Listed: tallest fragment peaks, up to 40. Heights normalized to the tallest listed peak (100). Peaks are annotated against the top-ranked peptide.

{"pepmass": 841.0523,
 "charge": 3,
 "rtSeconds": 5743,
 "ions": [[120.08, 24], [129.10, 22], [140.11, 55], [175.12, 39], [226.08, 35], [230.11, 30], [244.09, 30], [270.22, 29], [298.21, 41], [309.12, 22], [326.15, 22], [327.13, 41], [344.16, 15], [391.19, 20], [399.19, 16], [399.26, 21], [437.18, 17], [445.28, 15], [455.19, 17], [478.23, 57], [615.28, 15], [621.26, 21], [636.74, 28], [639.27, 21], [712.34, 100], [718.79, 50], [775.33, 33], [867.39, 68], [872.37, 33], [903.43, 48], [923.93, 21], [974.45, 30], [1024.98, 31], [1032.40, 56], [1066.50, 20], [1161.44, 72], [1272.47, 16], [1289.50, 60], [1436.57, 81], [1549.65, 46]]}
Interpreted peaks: 712.34 = y6, 1436.57 = y11, 1161.44 = y9, 867.39 = y13++, 1289.50 = y10, 478.23 = y4, 1032.40 = y8, 718.79 = y11++, 1549.65 = y12, 298.21 = internal IK[Propionyl], 327.13 = b3-H2O, 175.12 = y1, 226.08 = b2-H2O, 775.33 = y12++, 872.37 = y7, 1024.98 = y16++, 974.45 = y15++, 244.09 = b2, 230.11 = internal TQ, 270.22 = internal IK[Propionyl]-CO, 636.74 = y10-NH3++, 120.08 = immonium F, 326.15 = internal HST, 399.26 = internal TIK[Propionyl], 923.93 = y14++, 391.19 = y3, 455.19 = b4-H2O, 1272.47 = y10-NH3, 344.16 = internal NTQ, 615.28 = y5, 445.28 = internal K[Propionyl]LF
Candidates, best first:
#1 ENTQTTIK[Propionyl]LFQEC[Carbamidomethyl]C[Carbamidomethyl]PHSTDR (high)
Mods: propionylation on K8, carbamidomethylation on C13 and carbamidomethylation on C14 | Elemental formula: C104H165N31O38S2 | Calculated mass: 2520.1373 Da | Bond coverage: 16 of 19 | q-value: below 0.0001 | Source protein: Heterogeneous nuclear ribonucleoprotein K (HNRNPK, P61978) | Position in protein: 172-191 | Taxon: Homo sapiens | Observed mass: 2520.135 Da | Stretches of unproven order: E1-N2, T3-Q4, T18-D19

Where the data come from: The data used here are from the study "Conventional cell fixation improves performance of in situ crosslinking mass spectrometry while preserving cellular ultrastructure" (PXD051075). The study covers Escherichia coli and Homo sapiens. Recorded for this sample: strain: A549; material: cells; treatment: no fixation; dose: 1 mM labeling reagent; time: 30 min labeling; medium: Ham's F-12K with 10% FBS. Protease for the digest: trypsin. Run on Orbitrap Eclipse, fragmented with HCD.